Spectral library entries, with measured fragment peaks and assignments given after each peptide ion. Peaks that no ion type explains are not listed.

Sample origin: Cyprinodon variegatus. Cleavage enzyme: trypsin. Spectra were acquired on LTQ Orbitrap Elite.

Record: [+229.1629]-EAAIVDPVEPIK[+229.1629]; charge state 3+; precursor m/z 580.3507
• 828.465 100 "b(6)"
• 376.275 93 "y(1)"
• 501.287 79 "b(3)"
• 614.371 70 "b(4)"
• 586.412 56 "y(3)"
• 489.358 54 "y(2)"
• 230.170 43 "tag ion"
• 715.453 29 "y(4)"
• 713.436 15 "b(5)"
• 586.376 11 "a(4)"
Probability correct: 99%